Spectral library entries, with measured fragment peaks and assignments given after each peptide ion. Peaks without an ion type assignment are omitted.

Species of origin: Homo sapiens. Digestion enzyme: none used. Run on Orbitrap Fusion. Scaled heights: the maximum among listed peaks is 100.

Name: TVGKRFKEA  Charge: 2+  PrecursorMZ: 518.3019
-----
173.128/8% <a2>
817.499/1% <b7>
835.477/16% <y7>
928.534/2% <b8-H2O>
934.546/2% <y8>
946.545/2% <b8>
1035.594/100% <prec>
-----
Assignment confidence: high, 99%

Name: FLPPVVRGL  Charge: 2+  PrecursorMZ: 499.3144
-----
86.096/6% <imm. L/I>
120.081/6% <imm. F>
169.133/1% <int. PV-CO>
197.128/1% <int. PV>
233.165/5% <a2>
261.160/3% <b2>
444.293/2% <y4>
543.362/4% <y5>
640.415/25% <y6>
737.468/100% <y7>
-----
Assignment confidence: high, 99%

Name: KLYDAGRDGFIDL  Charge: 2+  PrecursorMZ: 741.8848
-----
892.452/1% <y8>
963.490/4% <y9>
1078.517/3% <y10>
1095.564/1% <a10>
1123.560/1% <b10>
1223.569/2% <y11-H2O>
1236.639/2% <b11>
1241.579/11% <y11>
1351.665/5% <b12>
1354.667/5% <y12>
1482.759/100% <prec>
-----
Assignment confidence: high, 99%

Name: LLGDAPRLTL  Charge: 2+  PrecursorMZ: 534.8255
-----
86.096/44% <imm. L/I>
132.102/6% <y1>
199.181/16% <a2>
227.176/8% <b2>
469.278/2% <b9++>
599.389/10% <y5>
670.426/19% <y6>
785.451/4% <y7>
842.474/61% <y8>
955.558/9% <y9>
1068.644/100% <prec>
-----
Assignment confidence: high, 99%